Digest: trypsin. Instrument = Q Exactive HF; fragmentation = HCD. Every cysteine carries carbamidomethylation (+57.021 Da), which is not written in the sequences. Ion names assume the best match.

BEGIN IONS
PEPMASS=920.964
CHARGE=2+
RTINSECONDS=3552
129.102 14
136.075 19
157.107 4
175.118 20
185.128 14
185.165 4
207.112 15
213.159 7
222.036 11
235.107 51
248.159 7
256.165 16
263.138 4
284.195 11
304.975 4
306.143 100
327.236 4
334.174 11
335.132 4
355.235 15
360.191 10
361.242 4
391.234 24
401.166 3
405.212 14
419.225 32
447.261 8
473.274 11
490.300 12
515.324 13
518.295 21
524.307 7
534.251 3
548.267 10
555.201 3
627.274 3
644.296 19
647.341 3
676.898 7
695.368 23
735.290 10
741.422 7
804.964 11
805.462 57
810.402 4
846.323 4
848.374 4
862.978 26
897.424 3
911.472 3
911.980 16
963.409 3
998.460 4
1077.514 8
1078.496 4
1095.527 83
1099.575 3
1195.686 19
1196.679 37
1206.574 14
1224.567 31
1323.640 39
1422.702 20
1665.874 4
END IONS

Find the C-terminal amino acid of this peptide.
K (lysine).

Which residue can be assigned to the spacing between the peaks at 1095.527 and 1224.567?
Gap: 129.040 | Match: glutamate (E) | Residue mass: 129.043

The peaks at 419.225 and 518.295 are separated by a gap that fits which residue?
With a residue mass of 99.068, valine (V) matches the gap of 99.070.

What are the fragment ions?
129.10,y(1)-H2O
136.08,imm. Y
185.13,int(AL)
185.17,int(LV-CO)
207.11,a(2)
213.16,int(LV)
235.11,b(2)
248.16,y(2)
256.17,int(AAL)
284.20,int(ALV)
306.14,b(3)
335.13,int(GNY)
355.24,int(AALV)
361.24,y(3)
391.23,a(4)
401.17,int(PTSD)
419.23,b(4)
490.30,a(5)
518.30,b(5)
524.31,y(4)
548.27,y(10) 2+
695.37,y(6)
810.40,y(7)
897.42,y(8)
1077.51,y(10)-H2O
1078.50,y(10)-NH3
1095.53,y(10)
1224.57,y(11)
1323.64,y(12)
1422.70,y(13)

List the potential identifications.
YAALVVEPTSDGNYITK 99%

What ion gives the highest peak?
That's b(3) at m/z 306.143, in other words the first 3 residues (YAA), charge 1+.